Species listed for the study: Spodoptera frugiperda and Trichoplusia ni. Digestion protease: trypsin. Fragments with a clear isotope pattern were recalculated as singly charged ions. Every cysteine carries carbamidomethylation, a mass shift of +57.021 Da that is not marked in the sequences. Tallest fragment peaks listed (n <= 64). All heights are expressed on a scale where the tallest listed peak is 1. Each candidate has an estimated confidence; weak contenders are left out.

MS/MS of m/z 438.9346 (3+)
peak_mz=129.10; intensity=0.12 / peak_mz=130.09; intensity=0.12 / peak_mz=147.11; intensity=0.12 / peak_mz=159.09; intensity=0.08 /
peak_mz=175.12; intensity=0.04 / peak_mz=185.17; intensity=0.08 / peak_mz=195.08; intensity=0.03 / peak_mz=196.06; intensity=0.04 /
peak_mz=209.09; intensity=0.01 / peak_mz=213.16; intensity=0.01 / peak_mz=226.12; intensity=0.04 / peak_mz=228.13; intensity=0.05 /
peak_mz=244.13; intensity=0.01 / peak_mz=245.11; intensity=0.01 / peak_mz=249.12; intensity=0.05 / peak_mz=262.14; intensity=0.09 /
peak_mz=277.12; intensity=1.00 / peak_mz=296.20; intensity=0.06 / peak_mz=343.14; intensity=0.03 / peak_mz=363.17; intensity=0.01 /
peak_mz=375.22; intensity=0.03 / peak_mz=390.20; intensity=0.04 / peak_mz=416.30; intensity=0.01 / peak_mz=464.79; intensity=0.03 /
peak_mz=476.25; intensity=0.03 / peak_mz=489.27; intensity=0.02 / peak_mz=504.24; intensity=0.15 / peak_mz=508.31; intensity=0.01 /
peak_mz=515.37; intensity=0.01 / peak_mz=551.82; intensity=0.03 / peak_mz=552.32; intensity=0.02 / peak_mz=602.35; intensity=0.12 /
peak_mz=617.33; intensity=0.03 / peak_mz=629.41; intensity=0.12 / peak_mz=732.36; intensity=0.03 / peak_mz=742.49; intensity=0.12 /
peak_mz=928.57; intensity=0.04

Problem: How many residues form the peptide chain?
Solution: Length: 11 residues.

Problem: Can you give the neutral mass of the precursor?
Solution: It is 1313.782 Da, since (m/z − 1.00728) × 3 gives that value.

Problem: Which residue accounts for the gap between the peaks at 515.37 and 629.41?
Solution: The difference is 114.04, which corresponds to asparagine (N), residue mass 114.04.

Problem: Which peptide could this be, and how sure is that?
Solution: IVSSWLNVLKR
Chance of being right: 0.99
Alternatives: none

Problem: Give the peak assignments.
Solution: imm W at 159.09, y1 at 175.12, a2 at 185.17, b2 at 213.16, y3 at 416.30, y7^2 at 464.79, y8^2 at 508.31, y4 at 515.37, y9^2 at 551.82, y5 at 629.41, y6 at 742.49, y7 at 928.57